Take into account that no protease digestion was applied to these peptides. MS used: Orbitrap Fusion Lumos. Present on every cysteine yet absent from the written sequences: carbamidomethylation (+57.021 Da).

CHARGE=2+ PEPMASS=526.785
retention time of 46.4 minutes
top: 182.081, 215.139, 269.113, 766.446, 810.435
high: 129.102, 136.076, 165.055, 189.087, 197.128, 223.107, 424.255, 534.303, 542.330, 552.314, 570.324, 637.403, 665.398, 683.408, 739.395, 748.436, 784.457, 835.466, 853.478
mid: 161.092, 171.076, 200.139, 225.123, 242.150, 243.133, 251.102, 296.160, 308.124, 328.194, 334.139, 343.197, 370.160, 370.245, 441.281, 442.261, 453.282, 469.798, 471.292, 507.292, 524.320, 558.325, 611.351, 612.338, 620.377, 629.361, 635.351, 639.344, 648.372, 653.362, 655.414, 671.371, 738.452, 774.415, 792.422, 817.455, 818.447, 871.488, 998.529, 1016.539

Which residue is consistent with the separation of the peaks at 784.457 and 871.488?
The residue mass of serine (S) is 87.032, which matches the gap of 87.031.

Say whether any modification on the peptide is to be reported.
Nope.

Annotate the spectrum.
182.081 -> y1+, 269.113 -> y2+, 215.139 -> a2+, 766.446 -> b7-H2O+, 810.435 -> y7+, 665.398 -> b6-H2O+, 136.076 -> immonium Y, 552.314 -> b5-H2O+, 683.408 -> b6+, 853.478 -> b8-H2O+, 784.457 -> b7+, 739.395 -> y6+, 570.324 -> b5+, 189.087 -> internal TS, 542.330 -> a5+, 424.255 -> b4-H2O+, 243.133 -> b2+, 871.488 -> b8+, 441.281 -> internal LAKQ, 200.139 -> internal AK, 251.102 -> y2-H2O+, 471.292 -> internal KQIT, 370.160 -> y3+, 225.123 -> b2-H2O+, 171.076 -> internal TS-H2O, 161.092 -> internal TS-CO, 655.414 -> a6+, 242.150 -> internal QI, 343.197 -> internal QIT, 296.160 -> b3-H2O+, 370.245 -> internal KQI, 792.422 -> y7-H2O+, 442.261 -> b4+

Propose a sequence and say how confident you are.
ELAKQITSY
ID confidence: confident, 99%
Alternative assignments: nothing close

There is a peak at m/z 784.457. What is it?
m/z 784.457 is b7+: the first 7 residues (ELAKQIT), charge 1+.

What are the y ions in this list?
y1, y2, y3, y6 and y7.

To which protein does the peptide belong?
T-complex protein 1 subunit theta (CCT8, P50990, Homo sapiens), residues 418 to 426.

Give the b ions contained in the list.
b2, b4, b5, b6, b7 and b8.